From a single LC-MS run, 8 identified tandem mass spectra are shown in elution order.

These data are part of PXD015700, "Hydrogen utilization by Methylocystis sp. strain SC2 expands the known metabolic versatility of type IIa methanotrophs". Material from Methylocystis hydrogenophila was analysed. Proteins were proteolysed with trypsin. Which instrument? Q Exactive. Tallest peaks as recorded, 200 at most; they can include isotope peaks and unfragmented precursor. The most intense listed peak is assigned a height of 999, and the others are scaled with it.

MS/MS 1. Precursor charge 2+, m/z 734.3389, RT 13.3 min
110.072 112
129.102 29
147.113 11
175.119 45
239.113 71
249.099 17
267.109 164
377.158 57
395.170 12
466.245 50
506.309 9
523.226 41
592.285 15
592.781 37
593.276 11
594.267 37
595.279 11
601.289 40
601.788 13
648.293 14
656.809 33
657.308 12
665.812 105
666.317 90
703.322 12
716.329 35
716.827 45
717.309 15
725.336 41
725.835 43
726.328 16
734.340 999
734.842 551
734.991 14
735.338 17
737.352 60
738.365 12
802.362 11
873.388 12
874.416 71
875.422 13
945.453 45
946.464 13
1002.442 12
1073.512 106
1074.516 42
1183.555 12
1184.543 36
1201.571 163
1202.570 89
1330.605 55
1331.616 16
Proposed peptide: HEQGAAHAAEGYAR
Assignment confidence: 99%
Modifications: none
Elemental formula: C61H90N22O21
Mass error: -1.3 ppm
Residues whose order the peaks leave open: G4-A5, G11-A13
Assigned peaks:
110.072: Imm-H
175.119: y(1)
239.113: a(2)
249.099: b(2)-H2O
267.109: b(2)
377.158: b(3)-H2O
395.170: b(3)
466.245: y(4)
523.226: b(5)
592.285: y(12)-H2O++
592.781: y(12)-NH3++
594.267: b(6)
595.279: y(5)
601.289: y(12)++
601.788: y(12)++ M+1
656.809: y(13)-H2O++
657.308: y(13)-H2O++ M+1
665.812: y(13)++
666.317: y(13)++ M+1
725.336: parent-H2O++
725.835: parent-NH3++
734.340: parent++
734.842: parent++ M+1
735.338: parent++ M+2
737.352: y(7)
802.362: b(8)
873.388: b(9)
874.416: y(8)
875.422: y(8) M+1
945.453: y(9)
946.464: y(9) M+1
1002.442: b(10)
1073.512: y(11)
1074.516: y(11) M+1
1183.555: y(12)-H2O
1184.543: y(12)-NH3
1201.571: y(12)
1202.570: y(12) M+1
1330.605: y(13)
1331.616: y(13) M+1

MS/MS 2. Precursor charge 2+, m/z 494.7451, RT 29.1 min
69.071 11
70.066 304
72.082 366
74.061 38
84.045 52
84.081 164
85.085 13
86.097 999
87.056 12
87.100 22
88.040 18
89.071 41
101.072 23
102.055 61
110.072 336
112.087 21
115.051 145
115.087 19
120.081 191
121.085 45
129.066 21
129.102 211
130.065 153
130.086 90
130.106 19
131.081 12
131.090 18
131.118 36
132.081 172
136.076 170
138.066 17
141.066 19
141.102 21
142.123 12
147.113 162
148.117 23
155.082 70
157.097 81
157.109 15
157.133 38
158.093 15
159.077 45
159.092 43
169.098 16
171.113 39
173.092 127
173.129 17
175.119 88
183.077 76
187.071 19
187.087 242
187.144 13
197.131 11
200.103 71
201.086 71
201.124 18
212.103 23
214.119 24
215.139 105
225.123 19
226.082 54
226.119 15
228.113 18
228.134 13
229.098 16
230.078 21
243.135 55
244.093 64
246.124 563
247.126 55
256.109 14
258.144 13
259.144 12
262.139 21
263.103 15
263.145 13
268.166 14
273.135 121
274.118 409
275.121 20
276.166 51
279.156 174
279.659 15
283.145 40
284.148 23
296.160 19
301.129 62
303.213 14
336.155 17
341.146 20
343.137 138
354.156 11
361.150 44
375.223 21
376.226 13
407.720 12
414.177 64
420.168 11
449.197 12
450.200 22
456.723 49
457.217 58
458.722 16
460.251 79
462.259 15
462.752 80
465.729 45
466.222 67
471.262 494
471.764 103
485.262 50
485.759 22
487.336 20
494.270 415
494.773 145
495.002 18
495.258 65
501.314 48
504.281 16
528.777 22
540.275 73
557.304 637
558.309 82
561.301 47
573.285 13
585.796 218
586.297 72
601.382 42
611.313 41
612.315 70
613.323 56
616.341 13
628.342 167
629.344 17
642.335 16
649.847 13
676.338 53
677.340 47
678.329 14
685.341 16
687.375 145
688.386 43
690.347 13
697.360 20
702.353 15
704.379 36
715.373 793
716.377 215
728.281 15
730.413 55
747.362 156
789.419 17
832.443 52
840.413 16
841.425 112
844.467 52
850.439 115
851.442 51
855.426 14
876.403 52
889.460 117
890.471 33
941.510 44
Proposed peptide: SWSAPPSTR
Assignment confidence: 99%
Modifications: none
Elemental formula: C43H65N13O14
Mass error: -1.8 ppm
Residues whose order the peaks leave open: S1-W2, P6-S7
Assigned peaks:
70.066: Imm-P
74.061: Imm-T
112.087: Imm-R-NH3
157.109: y(1)-H2O
158.093: y(1)-NH3
159.092: Imm-W
175.119: y(1)
246.124: a(2)
247.126: a(2) M+1
256.109: b(2)-H2O
274.118: b(2)
275.121: b(2) M+1
276.166: y(2)
279.156: y(5)++
279.659: y(5)++ M+1
343.137: b(3)-H2O
361.150: b(3)
414.177: b(4)-H2O
460.251: y(4)
540.275: y(5)-NH3
557.304: y(5)
558.309: y(5) M+1
611.313: y(6)-NH3
628.342: y(6)
629.344: y(6) M+1
697.360: y(7)-H2O
715.373: y(7)
716.377: y(7) M+1
Another precursor seems to contribute: HYADLGVGR (2+), giving b(2) 301.129, y(5) 501.314, y(6) 616.341, y(7) 687.375, y(8) 850.439

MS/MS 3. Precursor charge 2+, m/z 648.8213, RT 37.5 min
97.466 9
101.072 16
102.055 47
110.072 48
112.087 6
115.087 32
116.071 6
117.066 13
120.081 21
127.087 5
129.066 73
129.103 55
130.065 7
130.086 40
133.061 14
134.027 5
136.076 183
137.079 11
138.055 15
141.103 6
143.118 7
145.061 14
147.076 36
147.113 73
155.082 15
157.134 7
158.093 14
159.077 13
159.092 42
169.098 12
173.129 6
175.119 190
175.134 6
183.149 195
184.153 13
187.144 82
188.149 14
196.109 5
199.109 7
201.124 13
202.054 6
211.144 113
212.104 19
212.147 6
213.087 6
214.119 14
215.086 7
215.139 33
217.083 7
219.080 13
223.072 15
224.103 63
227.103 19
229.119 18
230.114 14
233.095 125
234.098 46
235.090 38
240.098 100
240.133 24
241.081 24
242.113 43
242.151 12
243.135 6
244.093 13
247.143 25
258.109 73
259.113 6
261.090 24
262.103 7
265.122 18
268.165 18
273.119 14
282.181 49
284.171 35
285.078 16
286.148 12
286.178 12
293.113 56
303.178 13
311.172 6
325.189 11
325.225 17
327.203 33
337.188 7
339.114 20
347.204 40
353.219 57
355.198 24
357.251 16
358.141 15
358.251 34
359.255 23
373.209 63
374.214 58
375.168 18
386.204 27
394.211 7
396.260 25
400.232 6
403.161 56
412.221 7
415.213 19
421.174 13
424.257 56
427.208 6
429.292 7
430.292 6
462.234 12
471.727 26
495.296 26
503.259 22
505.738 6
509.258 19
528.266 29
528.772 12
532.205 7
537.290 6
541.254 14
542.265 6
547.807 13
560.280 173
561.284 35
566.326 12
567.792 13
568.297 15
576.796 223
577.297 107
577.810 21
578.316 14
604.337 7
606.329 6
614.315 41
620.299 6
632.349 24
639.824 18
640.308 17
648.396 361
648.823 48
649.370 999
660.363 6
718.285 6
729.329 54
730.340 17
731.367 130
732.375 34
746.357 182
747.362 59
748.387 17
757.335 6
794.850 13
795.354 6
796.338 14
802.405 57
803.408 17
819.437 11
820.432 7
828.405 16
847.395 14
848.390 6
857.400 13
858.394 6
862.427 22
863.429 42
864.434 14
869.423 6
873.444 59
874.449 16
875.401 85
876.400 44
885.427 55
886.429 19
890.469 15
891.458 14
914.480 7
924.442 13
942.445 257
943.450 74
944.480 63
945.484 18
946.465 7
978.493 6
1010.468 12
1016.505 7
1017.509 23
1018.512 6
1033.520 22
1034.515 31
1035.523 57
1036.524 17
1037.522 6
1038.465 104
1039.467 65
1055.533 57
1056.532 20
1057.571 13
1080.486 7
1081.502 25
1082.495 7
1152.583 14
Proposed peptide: GSPLGGVDAQMHK
Assignment confidence: 99%
Modifications: none
Elemental formula: C54H89N17O18S
Mass error: -0.9 ppm
Residues whose order the peaks leave open: G1-S2, A9-Q10
Assigned peaks:
101.072: Imm-Q
110.072: Imm-H
117.066: a(2)
129.103: y(1)-H2O
130.086: y(1)-NH3
145.061: b(2)
147.113: y(1)
214.119: a(3)
224.103: b(3)-H2O
242.113: b(3)
268.165: int PLG
284.171: y(2)
325.189: int PLGG
327.203: a(4)
337.188: b(4)-H2O
355.198: b(4)
394.211: b(5)-H2O
412.221: b(5)
415.213: y(3)
424.257: int PLGGV
471.727: y(9)++
528.266: y(10)++
528.772: y(10)++ M+1
567.792: y(11)-H2O++
568.297: y(11)-H2O++ M+1
576.796: y(11)++
577.297: y(11)++ M+1
614.315: y(5)
640.308: parent-NH3++
648.823: parent++
729.329: y(6)
828.405: y(7)
885.427: y(8)
886.429: y(8) M+1
924.442: y(9)-H2O
942.445: y(9)
943.450: y(9) M+1
1055.533: y(10)
1056.532: y(10) M+1
1152.583: y(11)

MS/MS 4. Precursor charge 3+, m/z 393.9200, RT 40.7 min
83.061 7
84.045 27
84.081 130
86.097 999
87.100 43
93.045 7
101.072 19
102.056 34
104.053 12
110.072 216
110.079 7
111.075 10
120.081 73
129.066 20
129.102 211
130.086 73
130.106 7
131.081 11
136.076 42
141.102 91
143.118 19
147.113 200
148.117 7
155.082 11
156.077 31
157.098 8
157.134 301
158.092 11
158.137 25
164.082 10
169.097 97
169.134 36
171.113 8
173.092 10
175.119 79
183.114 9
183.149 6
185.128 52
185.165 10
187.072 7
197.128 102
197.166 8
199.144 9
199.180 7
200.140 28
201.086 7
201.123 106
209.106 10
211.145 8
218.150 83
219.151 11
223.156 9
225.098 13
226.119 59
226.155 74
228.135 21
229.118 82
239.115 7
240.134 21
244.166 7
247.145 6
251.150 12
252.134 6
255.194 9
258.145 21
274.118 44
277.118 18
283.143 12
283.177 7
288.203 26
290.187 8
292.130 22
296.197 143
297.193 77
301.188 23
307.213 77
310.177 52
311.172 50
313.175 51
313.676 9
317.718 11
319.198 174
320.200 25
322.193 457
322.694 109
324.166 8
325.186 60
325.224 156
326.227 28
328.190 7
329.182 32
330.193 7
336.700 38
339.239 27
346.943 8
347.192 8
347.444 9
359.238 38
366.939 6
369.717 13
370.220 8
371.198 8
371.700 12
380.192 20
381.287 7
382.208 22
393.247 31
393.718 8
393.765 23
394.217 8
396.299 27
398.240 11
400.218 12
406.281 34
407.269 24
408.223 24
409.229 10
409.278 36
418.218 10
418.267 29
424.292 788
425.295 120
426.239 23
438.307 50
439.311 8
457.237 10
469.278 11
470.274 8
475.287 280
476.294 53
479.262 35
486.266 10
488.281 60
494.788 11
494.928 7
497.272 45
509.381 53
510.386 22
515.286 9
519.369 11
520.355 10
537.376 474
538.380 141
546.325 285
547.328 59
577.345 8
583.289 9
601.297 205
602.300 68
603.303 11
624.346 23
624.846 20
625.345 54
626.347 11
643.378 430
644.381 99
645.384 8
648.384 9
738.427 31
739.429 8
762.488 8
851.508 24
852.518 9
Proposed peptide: KPVVIPAGVTAK
Assignment confidence: 99%
Modifications: none
Elemental formula: C55H98N14O14
Mass error: -0.4 ppm
Residues whose order the peaks leave open: K1-P2
Assigned peaks:
84.081: Imm-K-NH3
86.097: Imm-L/I
87.100: Imm-L/I M+1
101.072: int AG-CO
129.066: int AG
129.102: y(1)-H2O
130.086: y(1)-NH3
130.106: y(1)-H2O M+1
141.102: int PA-CO
147.113: y(1)
148.117: y(1) M+1
155.082: int TA-H2O
157.098: int GV
169.097: int PA
169.134: int PV-CO
173.092: int TA
183.149: int IP-CO
197.128: int PV
199.144: int VV
200.140: y(2)-H2O
201.123: y(2)-NH3
211.145: int IP
218.150: y(2)
226.119: int PAG
226.155: b(2)
228.135: int AGV
240.134: int GVT-H2O
258.145: int GVT
296.197: int PVV
301.188: y(3)-H2O
307.213: b(3)-H2O
317.718: b(6)++
319.198: y(3)
320.200: y(3) M+1
322.193: y(7)++
322.694: y(7)++ M+1
325.186: int PAGV
325.224: b(3)
326.227: b(3) M+1
329.182: int AGVT
396.299: a(4)
406.281: b(4)-H2O
407.269: b(4)-NH3
409.278: int PVVI
418.267: y(4)
424.292: b(4)
425.295: b(4) M+1
475.287: y(5)
476.294: y(5) M+1
497.272: int PAGVTA
509.381: a(5)
510.386: a(5) M+1
519.369: b(5)-H2O
520.355: b(5)-NH3
537.376: b(5)
538.380: b(5) M+1
546.325: y(6)
547.328: y(6) M+1
643.378: y(7)
644.381: y(7) M+1
645.384: y(7) M+2
762.488: b(8)

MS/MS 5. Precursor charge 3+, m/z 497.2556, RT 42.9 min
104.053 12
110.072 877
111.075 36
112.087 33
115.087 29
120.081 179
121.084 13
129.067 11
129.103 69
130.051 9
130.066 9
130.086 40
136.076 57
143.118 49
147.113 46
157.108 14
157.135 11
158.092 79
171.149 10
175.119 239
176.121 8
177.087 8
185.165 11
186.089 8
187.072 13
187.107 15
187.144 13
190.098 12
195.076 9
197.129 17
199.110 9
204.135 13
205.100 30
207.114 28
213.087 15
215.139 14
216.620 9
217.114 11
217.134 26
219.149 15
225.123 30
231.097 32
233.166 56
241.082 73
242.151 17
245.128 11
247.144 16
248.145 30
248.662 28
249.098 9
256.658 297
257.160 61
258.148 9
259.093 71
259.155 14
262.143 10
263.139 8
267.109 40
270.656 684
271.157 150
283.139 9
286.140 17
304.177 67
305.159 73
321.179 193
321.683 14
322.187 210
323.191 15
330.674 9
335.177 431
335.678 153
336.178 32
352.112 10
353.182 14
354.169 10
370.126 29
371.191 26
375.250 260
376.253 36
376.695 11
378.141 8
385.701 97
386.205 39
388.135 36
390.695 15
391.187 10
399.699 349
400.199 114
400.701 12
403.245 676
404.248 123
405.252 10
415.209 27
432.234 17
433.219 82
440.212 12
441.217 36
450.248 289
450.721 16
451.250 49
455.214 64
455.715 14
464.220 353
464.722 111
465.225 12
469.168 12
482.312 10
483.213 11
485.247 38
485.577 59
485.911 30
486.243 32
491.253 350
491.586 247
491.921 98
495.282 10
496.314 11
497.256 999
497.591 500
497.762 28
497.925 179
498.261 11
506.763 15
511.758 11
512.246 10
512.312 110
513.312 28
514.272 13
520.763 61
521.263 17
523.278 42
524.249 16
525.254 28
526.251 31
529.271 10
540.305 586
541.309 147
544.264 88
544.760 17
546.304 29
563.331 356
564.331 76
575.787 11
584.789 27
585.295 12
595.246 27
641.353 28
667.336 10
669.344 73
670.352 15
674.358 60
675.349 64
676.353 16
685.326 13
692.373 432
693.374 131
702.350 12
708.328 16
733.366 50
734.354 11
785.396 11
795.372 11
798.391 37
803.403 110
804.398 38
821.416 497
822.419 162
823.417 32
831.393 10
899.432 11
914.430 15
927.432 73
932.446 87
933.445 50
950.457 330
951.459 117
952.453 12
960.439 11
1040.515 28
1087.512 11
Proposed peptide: RFVHEEELQFR
Assignment confidence: 99%
Modifications: none
Elemental formula: C67H100N20O19
Mass error: -1.6 ppm
Residues whose order the peaks leave open: none
Assigned peaks:
110.072: Imm-H
111.075: Imm-H M+1
112.087: Imm-R-NH3
120.081: Imm-F
121.084: Imm-F M+1
157.108: y(1)-H2O
158.092: y(1)-NH3
175.119: y(1)
176.121: y(1) M+1
217.114: y(3)-NH3++
219.149: int FV-CO
231.097: int EE-CO
241.082: int EE-H2O
242.151: int LQ
247.144: int FV
249.098: int HE-H2O
259.093: int EE
262.143: b(4)-NH3++
267.109: int HE
270.656: b(4)++
271.157: b(4)++ M+1
304.177: b(2)
305.159: y(2)-NH3
322.187: y(2)
323.191: y(2) M+1
335.177: b(5)++
335.678: b(5)++ M+1
336.178: b(5)++ M+2
353.182: int ELQ-H2O
370.126: int EEE-H2O
371.191: int ELQ
375.250: a(3)
376.253: a(3) M+1
388.135: int EEE
390.695: b(6)-H2O++
391.187: b(6)-NH3++
399.699: b(6)++
400.199: b(6)++ M+1
400.701: b(6)++ M+2
403.245: b(3)
404.248: b(3) M+1
405.252: b(3) M+2
432.234: y(3)-H2O
433.219: y(3)-NH3
450.248: y(3)
451.250: y(3) M+1
455.214: b(7)-H2O++
455.715: b(7)-H2O++ M+1
464.220: b(7)++
464.722: b(7)++ M+1
465.225: b(7)++ M+2
491.253: parent-H2O+++
491.586: parent-H2O+++ M+1
491.921: parent-H2O+++ M+2
497.256: parent+++
497.591: parent+++ M+1
497.925: parent+++ M+2
498.261: parent+++ M+3
511.758: b(8)-H2O++
512.246: b(8)-NH3++
512.312: a(4)
513.312: a(4) M+1
520.763: b(8)++
521.263: b(8)++ M+1
523.278: b(4)-NH3
540.305: b(4)
541.309: b(4) M+1
544.264: y(8)++
546.304: y(4)-NH3
563.331: y(4)
564.331: y(4) M+1
575.787: b(9)-H2O++
584.789: b(9)++
585.295: b(9)++ M+1
641.353: a(5)
667.336: y(10)++
669.344: b(5)
670.352: b(5) M+1
674.358: y(5)-H2O
675.349: y(5)-NH3
676.353: y(5)-NH3 M+1
692.373: y(5)
693.374: y(5) M+1
798.391: b(6)
803.403: y(6)-H2O
821.416: y(6)
822.419: y(6) M+1
823.417: y(6) M+2
899.432: a(7)
927.432: b(7)
932.446: y(7)-H2O
933.445: y(7)-H2O M+1
950.457: y(7)
951.459: y(7) M+1
1040.515: b(8)
1087.512: y(8)

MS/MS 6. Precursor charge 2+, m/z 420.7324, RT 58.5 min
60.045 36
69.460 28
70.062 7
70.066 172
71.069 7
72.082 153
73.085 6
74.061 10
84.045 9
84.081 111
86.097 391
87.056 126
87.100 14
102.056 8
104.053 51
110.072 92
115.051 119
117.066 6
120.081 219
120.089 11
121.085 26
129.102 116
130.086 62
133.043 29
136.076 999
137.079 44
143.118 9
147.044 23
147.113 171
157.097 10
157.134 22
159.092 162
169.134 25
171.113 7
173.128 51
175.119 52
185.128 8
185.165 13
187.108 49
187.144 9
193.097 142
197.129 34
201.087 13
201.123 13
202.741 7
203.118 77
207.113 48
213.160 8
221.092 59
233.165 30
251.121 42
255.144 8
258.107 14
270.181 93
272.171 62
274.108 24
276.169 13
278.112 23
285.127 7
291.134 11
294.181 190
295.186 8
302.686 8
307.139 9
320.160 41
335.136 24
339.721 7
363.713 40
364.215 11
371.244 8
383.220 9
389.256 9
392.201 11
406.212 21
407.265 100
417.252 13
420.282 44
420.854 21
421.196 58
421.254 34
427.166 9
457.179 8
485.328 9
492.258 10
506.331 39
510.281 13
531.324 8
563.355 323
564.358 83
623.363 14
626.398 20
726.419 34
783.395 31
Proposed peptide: GGYGVLFK
Assignment confidence: 99%
Modifications: none
Elemental formula: C41H61N9O10
Mass error: -4.6 ppm
Residues whose order the peaks leave open: none
Assigned peaks:
72.082: Imm-V
73.085: Imm-V M+1
84.081: Imm-K-NH3
86.097: Imm-L/I
87.056: a(2)
87.100: Imm-L/I M+1
115.051: b(2)
120.081: Imm-F
121.085: Imm-F M+1
129.102: y(1)-H2O
130.086: y(1)-NH3
136.076: Imm-Y
137.079: Imm-Y M+1
147.113: y(1)
157.097: int GV
185.165: int VL-CO
193.097: int GY-CO
213.160: int VL
221.092: int GY
270.181: int GVL
276.169: y(2)-H2O
278.112: b(3)
294.181: y(2)
295.186: y(2) M+1
307.139: a(4)
320.160: int YGV
335.136: b(4)
363.713: y(6)++
364.215: y(6)++ M+1
389.256: y(3)-H2O
407.265: y(3)
417.252: int GVLF
506.331: y(4)
563.355: y(5)
564.358: y(5) M+1
726.419: y(6)

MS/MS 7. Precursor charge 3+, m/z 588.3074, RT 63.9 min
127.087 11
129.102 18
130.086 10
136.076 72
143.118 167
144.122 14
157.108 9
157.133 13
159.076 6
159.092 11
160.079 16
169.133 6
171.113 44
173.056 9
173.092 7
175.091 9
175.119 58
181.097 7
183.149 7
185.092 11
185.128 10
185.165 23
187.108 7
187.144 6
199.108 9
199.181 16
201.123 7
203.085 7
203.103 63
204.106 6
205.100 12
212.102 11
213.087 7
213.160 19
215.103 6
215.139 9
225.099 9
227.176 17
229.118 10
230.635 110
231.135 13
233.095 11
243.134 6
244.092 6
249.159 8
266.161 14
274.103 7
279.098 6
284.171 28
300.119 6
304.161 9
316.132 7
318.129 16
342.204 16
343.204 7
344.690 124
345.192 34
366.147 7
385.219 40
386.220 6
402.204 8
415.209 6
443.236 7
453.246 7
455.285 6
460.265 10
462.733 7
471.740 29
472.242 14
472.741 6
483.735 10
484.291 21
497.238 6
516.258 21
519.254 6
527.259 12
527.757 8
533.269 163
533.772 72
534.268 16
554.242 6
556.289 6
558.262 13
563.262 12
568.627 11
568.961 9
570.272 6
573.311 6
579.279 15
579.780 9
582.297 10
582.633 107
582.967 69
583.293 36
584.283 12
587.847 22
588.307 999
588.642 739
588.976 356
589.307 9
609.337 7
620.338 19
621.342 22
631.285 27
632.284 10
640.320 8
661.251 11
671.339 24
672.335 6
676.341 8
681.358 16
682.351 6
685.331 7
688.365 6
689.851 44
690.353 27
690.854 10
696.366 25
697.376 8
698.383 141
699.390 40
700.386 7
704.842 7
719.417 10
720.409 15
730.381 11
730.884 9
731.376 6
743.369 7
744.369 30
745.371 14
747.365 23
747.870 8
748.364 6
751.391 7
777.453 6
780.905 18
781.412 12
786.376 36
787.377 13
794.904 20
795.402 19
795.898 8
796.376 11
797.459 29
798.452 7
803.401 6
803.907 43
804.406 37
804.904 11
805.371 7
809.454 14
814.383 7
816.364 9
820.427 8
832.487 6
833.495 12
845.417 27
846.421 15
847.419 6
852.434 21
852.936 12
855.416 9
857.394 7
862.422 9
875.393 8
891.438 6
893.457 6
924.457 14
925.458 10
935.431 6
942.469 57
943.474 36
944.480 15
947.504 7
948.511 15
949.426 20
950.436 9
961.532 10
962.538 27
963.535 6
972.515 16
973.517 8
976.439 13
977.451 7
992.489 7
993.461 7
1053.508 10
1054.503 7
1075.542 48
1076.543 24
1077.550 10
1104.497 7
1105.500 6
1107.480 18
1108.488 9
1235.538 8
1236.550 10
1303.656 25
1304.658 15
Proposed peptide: RLDVVDVYDLDRER
Assignment confidence: 99%
Modifications: none
Elemental formula: C75H123N23O26
Mass error: -0.3 ppm
Residues whose order the peaks leave open: V5-D6, L10-D11
Assigned peaks:
127.087: b(2)-NH3++
136.076: Imm-Y
157.108: y(1)-H2O
175.119: y(1)
187.108: int DV-CO
201.123: int LD-CO
215.103: int DV
229.118: int LD
230.635: y(3)++
231.135: y(3)++ M+1
279.098: int YD
304.161: y(2)
344.690: y(5)++
345.192: y(5)++ M+1
385.219: b(3)
386.220: b(3) M+1
402.204: y(6)++
443.236: y(3)-NH3
460.265: y(3)
483.735: y(7)++
484.291: b(4)
533.269: y(8)++
533.772: y(8)++ M+1
534.268: y(8)++ M+2
558.262: y(4)-NH3
582.633: parent-NH3+++
582.967: parent-NH3+++ M+1
588.307: parent+++
588.642: parent+++ M+1
588.976: parent+++ M+2
589.307: parent+++ M+3
640.320: y(10)++
681.358: b(6)-NH3
689.851: y(11)++
690.353: y(11)++ M+1
690.854: y(11)++ M+2
698.383: b(6)
699.390: b(6) M+1
730.381: b(12)++
730.884: b(12)++ M+1
747.365: y(12)++
747.870: y(12)++ M+1
786.376: y(6)-NH3
787.377: y(6)-NH3 M+1
794.904: b(13)++
795.402: b(13)++ M+1
795.898: b(13)++ M+2
797.459: b(7)
803.401: y(6)
803.907: y(13)++
804.406: y(13)++ M+1
804.904: y(13)++ M+2
1075.542: b(9)
1076.543: b(9) M+1
1077.550: b(9) M+2
1303.656: b(11)
1304.658: b(11) M+1
Another precursor seems to contribute: VLELVASSVTR (2+), giving b(2) 213.160, b(3) 342.204, b(4) 455.285, y(6) 620.338, y(8) 832.487, y(9) 961.532

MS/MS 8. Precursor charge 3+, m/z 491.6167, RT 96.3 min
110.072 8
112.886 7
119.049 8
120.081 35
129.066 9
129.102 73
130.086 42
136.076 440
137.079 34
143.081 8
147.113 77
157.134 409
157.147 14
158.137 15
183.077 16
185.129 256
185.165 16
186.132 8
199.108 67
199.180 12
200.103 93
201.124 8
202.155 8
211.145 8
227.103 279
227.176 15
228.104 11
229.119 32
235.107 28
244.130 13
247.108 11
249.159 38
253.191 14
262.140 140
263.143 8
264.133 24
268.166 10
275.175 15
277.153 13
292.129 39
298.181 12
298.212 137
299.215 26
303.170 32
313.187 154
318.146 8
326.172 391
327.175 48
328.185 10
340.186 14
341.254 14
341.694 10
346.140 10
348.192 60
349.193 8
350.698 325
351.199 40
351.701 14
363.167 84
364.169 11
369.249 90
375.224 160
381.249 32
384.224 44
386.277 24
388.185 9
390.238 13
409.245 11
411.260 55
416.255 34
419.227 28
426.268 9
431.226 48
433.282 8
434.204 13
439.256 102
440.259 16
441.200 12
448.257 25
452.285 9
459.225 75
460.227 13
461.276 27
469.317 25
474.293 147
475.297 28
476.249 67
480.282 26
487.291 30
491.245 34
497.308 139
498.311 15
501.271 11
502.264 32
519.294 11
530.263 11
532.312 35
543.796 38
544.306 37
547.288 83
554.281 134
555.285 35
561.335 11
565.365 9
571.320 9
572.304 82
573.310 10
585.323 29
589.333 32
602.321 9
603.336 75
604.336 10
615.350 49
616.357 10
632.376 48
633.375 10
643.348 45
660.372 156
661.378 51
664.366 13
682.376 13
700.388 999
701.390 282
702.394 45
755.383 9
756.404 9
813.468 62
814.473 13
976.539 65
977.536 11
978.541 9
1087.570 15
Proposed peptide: ALLAQYLPEVIDK
Assignment confidence: 99%
Modifications: none
Elemental formula: C69H113N15O20
Mass error: -0.2 ppm
Residues whose order the peaks leave open: A1-L2
Assigned peaks:
129.102: y(1)-H2O
130.086: y(1)-NH3
136.076: Imm-Y
137.079: Imm-Y M+1
147.113: y(1)
157.134: a(2)
158.137: a(2) M+1
185.129: b(2)
186.132: b(2) M+1
199.108: int PE-CO
199.180: int LL-CO
200.103: int AQ
201.124: int EV-CO
211.145: int LP
227.103: int PE
227.176: int LL
228.104: int PE M+1
229.119: int EV
244.130: y(2)-H2O
249.159: int YL-CO
262.140: y(2)
263.143: y(2) M+1
264.133: int QY-CO
277.153: int YL
292.129: int QY
298.212: b(3)
299.215: b(3) M+1
313.187: int LAQ
326.172: int PEV
327.175: int PEV M+1
328.185: int VID
340.186: int LPE
341.254: a(4)
341.694: y(6)-H2O++
350.698: y(6)++
351.199: y(6)++ M+1
351.701: y(6)++ M+2
363.167: int AQY
364.169: int AQY M+1
369.249: b(4)
375.224: y(3)
426.268: int LLAQ
439.256: int LPEV
440.259: int LPEV M+1
469.317: a(5)
474.293: y(4)
475.297: y(4) M+1
476.249: int LAQY
480.282: b(5)-NH3
497.308: b(5)
498.311: b(5) M+1
502.264: int QYLP
543.796: y(9)-H2O++
554.281: int PEVID
555.285: int PEVID M+1
585.323: y(5)-H2O
603.336: y(5)
604.336: y(5) M+1
632.376: a(6)
633.375: a(6) M+1
643.348: b(6)-NH3
660.372: b(6)
661.378: b(6) M+1
682.376: y(6)-H2O
700.388: y(6)
701.390: y(6) M+1
702.394: y(6) M+2
813.468: y(7)
814.473: y(7) M+1
976.539: y(8)
977.536: y(8) M+1
978.541: y(8) M+2
1087.570: y(9)-NH3